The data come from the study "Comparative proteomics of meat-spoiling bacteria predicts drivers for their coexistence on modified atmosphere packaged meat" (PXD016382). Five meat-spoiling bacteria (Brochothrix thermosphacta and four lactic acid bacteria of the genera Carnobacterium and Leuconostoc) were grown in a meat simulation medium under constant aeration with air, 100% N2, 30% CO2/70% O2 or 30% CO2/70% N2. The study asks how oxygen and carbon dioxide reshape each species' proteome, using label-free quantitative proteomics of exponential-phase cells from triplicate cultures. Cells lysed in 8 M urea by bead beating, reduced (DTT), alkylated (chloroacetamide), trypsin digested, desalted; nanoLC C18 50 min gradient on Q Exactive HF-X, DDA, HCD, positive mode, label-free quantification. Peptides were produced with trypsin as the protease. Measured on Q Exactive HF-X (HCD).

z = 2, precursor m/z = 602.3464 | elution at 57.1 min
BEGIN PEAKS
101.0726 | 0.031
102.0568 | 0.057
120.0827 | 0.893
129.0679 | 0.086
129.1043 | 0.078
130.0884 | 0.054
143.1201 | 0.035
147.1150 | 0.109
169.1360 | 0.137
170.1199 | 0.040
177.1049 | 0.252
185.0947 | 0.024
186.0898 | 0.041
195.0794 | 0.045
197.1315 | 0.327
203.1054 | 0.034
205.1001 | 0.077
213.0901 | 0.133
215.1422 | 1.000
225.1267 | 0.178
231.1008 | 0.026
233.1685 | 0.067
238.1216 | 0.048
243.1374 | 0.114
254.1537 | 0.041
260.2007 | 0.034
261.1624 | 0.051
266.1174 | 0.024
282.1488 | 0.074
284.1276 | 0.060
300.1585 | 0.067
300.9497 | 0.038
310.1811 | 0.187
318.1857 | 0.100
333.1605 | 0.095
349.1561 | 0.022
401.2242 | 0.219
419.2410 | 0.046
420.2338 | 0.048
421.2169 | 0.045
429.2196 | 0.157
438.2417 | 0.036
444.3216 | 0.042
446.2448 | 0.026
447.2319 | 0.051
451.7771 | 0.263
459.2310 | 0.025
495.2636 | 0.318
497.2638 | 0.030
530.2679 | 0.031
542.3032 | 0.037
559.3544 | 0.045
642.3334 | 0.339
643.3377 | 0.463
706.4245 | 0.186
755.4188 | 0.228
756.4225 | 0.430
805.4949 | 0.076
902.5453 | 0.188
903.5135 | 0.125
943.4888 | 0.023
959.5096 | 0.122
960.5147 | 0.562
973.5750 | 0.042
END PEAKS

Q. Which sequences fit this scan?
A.
1. ETAPVFDALLK	99%

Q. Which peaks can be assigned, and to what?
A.
* 102.0568 = a1
* 120.0827 = imm F
* 129.1043 = y1-H2O
* 130.0884 = y1-NH3
* 147.1150 = y1
* 203.1054 = a2
* 213.0901 = b2-H2O
* 231.1008 = b2
* 260.2007 = y2
* 284.1276 = b3-H2O
* 444.3216 = y4
* 451.7771 = y8++
* 459.2310 = internal PVFD
* 530.2679 = internal PVFDA
* 559.3544 = y5
* 706.4245 = y6
* 805.4949 = y7
* 902.5453 = y8
* 973.5750 = y9
Another precursor seems to contribute: EIGFLFGQYK (2+, m/z 601.32): b2 243.1374, b3 300.1585, y2 310.1811, y3 438.2417, b4 447.2319, y4 495.2636, y5 642.3334, y6 755.4188, y8 959.5096